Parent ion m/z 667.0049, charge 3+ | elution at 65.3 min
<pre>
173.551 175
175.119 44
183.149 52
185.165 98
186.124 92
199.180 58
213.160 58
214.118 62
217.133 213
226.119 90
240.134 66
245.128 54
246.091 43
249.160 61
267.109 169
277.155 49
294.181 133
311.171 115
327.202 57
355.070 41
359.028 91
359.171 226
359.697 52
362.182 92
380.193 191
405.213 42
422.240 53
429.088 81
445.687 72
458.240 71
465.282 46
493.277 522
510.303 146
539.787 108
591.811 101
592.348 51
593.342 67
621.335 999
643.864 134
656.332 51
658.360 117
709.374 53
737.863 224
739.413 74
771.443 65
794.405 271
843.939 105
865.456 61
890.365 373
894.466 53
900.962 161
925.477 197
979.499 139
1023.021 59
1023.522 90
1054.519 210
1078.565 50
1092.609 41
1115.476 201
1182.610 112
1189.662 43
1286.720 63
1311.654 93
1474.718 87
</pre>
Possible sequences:
1. LLSALC(cam)ILPQPEDMNER, 90%
Modified residues: carbamidomethylation on C6 | Monoisotopic mass: 1997.9914 Da | Mass error: +0.7 ppm | Explained intensity: 13% | Protein match: Protein diaphanous homolog 1 (Diaph1, O08808) | Residues: 253-269 | Order not shown by the fragments: L1-C6, P9-Q10, P11-E16
Identified fragments: y1 175.119 | a2 199.180 | y7(2+) 445.687 | b6 658.360 | b7 771.443 | y7 890.365 | b10-17 1092.609 | y9 1115.476 | b11-17 1189.662
Probable co-eluting peptide: HELLQPFNVLYEKEGEFVAQFK/4 at m/z 667.10, with b2 267.109 | y2 294.181 | b3 380.193 | y3 422.240 | b4 493.277 | y5 592.348 | b5 621.335 | y6 739.413 | b7 865.456 | y8 925.477 | b8 979.499 | y9 1054.519 | b9 1078.565 | y10 1182.610 | y11 1311.654 | y12 1474.718

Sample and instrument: Species: Mus musculus. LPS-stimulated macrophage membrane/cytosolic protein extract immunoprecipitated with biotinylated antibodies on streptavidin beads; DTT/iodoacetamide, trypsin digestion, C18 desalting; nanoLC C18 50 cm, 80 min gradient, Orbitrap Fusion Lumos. Experimental condition: material: macrophage protein extract; treatment: LPS stimulation overnight; dose: 500 ng/ml LPS; extract: immunoprecipitation with biotinylated monoclonal antibody. Protease: trypsin. Instrument used: Orbitrap Fusion Lumos. Fragmentation used: HCD.